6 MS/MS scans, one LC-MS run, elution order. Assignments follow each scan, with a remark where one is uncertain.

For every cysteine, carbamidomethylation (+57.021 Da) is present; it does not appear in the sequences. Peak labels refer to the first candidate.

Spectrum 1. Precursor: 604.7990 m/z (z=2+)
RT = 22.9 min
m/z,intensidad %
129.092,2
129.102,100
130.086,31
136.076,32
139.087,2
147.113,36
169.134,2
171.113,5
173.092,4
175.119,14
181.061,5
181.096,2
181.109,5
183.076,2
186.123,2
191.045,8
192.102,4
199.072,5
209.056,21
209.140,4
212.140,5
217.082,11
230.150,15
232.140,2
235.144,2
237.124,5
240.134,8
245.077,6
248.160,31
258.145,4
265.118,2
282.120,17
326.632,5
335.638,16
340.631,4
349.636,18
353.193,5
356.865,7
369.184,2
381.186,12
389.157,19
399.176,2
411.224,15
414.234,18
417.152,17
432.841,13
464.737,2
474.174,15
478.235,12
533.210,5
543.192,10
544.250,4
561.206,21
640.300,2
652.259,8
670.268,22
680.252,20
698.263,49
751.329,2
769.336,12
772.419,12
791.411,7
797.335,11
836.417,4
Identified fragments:
129.102,y1-H2O
147.113,y1
130.086,y1-NH3
414.234,y4-CH4SO
230.150,y2-CH4SO
772.419,y8-CH4SO
478.235,y4
381.186,y3
217.082,a2
245.077,b2
836.417,y8
Candidate: DEKGTSLPSM(ox)K, 40%; alternatively other, 60%

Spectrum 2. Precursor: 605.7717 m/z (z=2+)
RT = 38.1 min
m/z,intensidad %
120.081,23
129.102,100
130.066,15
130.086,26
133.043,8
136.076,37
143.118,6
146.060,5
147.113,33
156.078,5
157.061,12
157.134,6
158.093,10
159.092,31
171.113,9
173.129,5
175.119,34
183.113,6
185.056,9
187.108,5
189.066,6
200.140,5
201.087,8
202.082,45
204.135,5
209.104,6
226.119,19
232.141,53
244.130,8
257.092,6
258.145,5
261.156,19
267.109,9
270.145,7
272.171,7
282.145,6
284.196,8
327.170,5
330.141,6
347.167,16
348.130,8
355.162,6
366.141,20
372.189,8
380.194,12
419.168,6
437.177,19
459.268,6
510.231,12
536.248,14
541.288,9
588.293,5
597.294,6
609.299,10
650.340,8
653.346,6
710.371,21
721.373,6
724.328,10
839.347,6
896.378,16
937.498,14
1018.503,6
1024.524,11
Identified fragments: no ion series assigned
Candidate: no reliable match

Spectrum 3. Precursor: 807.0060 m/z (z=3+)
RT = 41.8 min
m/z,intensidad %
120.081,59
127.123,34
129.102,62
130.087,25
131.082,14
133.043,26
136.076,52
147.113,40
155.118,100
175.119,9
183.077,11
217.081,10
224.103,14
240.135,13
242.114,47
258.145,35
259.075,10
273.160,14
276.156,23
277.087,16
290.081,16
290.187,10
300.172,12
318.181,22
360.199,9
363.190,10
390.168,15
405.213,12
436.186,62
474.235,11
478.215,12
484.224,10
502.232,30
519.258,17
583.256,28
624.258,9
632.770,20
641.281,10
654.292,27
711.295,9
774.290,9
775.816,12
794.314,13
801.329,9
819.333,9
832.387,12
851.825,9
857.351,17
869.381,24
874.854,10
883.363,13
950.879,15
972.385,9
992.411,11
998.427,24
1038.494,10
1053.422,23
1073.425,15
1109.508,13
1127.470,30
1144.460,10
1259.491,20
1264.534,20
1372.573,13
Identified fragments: no ion series assigned
Candidate: not identified

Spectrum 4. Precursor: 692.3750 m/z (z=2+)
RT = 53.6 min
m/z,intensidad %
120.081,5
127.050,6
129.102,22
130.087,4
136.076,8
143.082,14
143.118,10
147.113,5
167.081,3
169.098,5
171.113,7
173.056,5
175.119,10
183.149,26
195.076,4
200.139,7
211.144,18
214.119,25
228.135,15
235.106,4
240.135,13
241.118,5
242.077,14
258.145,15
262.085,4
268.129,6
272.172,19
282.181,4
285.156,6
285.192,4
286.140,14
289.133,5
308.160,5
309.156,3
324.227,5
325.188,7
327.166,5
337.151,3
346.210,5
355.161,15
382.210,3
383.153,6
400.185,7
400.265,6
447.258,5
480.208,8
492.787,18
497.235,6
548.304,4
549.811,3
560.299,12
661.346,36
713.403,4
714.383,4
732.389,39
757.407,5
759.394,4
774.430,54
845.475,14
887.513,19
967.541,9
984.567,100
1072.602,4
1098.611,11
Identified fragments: no ion series assigned
Candidate: unknown
Seems to contain ions of: AAAVNIIPSTTGAAK, charge 2, m/z 692.89; its peaks: b2 143.082, y1 147.113, b3 214.119, y4 346.210, y5 447.258, y6 548.304, y8 732.389, y9 845.475, y11 1072.602

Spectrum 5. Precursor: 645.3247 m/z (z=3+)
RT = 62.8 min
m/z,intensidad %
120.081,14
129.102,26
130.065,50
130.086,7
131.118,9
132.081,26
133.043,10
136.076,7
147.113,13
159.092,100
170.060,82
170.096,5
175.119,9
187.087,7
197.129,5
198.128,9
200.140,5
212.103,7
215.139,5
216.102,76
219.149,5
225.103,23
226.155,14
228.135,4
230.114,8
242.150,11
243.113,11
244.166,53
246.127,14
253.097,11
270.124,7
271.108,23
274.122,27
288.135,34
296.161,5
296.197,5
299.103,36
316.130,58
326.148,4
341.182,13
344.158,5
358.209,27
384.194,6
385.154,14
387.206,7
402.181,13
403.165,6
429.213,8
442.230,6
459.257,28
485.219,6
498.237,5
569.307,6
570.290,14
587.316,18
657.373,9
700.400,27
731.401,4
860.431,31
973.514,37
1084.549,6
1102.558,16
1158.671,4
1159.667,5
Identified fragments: no ion series assigned
Candidate: unassigned

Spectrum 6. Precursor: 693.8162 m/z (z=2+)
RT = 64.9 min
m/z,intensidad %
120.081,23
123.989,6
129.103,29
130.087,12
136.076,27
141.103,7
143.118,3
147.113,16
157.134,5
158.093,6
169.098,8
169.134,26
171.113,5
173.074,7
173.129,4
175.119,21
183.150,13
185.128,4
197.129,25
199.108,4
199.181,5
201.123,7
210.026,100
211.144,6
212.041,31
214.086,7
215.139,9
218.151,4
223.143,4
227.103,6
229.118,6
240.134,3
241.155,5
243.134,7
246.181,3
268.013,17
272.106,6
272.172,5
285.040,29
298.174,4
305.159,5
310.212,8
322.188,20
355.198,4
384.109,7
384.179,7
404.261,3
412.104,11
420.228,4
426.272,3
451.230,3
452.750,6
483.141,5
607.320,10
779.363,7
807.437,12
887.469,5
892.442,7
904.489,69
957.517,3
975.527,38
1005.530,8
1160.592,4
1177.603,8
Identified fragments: no ion series assigned
Candidate: no peptide assigned

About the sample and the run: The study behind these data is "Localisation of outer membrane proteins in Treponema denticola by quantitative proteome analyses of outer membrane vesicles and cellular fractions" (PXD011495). Sample from Treponema denticola ATCC 35405. Digestion protease: trypsin. Fragmentation by HCD; spectra measured on Q Exactive.